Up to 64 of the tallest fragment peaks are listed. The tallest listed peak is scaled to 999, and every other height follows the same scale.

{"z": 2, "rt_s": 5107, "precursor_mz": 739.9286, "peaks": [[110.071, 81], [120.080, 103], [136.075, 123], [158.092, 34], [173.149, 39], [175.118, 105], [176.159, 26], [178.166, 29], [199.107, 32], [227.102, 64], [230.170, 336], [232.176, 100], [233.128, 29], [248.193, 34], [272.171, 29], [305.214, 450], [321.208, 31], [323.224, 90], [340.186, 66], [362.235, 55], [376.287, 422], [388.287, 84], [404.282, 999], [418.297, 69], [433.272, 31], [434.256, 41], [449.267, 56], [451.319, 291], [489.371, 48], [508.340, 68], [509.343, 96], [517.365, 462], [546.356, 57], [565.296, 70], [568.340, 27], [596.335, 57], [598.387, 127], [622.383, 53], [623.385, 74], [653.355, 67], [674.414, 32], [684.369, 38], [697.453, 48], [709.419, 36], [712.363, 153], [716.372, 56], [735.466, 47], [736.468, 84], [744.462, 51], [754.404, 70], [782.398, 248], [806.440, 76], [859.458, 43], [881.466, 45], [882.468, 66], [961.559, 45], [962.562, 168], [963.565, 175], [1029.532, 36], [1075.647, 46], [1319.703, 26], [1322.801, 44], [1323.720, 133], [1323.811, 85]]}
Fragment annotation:
451.319,y1
598.387,y2
697.453,y3
362.235,b1
449.267,b2
596.335,b3
653.355,b4
782.398,b5
881.466,b6
568.340,a3
754.404,a5
120.080,imm. F
305.214,intact tag
Suggested sequence: [TMTpro]-GSFGEVFK[TMTpro] - 99%
Chemical formula: C57[13C]14H109N11[15N]4O18
Backbone bonds with an ion: 7 of 7
Order not fixed by the main ion series: none

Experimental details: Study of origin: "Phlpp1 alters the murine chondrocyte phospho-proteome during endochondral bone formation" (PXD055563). Taxonomy: Mus musculus. Sample details: material: chondrocytes; extract: total protein (unenriched); fraction: 12. Digestion was done with trypsin. Which instrument? Orbitrap Fusion Lumos.